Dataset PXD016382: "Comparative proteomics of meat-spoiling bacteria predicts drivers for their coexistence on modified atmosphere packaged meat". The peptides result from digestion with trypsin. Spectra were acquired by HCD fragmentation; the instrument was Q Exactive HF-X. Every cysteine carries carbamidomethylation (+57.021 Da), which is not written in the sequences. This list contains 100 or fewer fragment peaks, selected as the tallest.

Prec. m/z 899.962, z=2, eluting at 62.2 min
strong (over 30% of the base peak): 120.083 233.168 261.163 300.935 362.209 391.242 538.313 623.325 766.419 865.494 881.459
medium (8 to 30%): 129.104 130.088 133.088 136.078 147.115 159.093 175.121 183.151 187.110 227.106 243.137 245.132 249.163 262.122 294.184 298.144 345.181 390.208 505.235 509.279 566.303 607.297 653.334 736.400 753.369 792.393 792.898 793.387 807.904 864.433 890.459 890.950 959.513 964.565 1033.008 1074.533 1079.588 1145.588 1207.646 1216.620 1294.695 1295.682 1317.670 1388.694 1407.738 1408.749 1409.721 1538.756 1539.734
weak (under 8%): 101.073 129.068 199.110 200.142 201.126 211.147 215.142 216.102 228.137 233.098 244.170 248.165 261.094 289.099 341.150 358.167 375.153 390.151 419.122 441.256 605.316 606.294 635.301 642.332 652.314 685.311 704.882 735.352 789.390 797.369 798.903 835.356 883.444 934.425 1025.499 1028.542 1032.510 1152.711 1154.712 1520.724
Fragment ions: y1 +K = 147.12, y2 +F = 294.18, y3 +P = 391.24, y4 +F = 538.31, y5 +D = 653.33, y6 +L = 766.42, y7 +V = 865.49, y8 +V = 964.57, y9 +D = 1079.59, y10 +Q = 1207.65, y11 +S = 1294.70, y12 +D = 1409.72, y13 +Q[+0.9840] = 1538.76, b2 +FL = 261.16, b3 +Q[+0.9840] = 390.21, b4 +D = 505.24, b7 +SQD = 835.36, b8 +V = 934.43, y1-H2O = 129.10, y1-NH3 = 130.09, y13-H2O = 1520.72, a2 = 233.17, a3 = 362.21, precursor-H2O^2+ = 890.95, internal-LQ[+0.9840]-CO = 215.14, internal-SQ = 216.10, internal-LQ[+0.9840] = 243.14, internal-FP = 245.13, internal-LQ[+0.9840]D = 358.17, immonium Q = 101.07, immonium F = 120.08
Ranked matches:
1. FLQ[+0.9840]DSQDVVLDFPFK: 99%
Calculated monoisotopic mass: 1797.8825 Da
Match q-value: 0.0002
Species: Carnobacterium maltaromaticum
Precursor neutral mass: 1797.909 Da
Order not fixed by the main ion series: F1-L2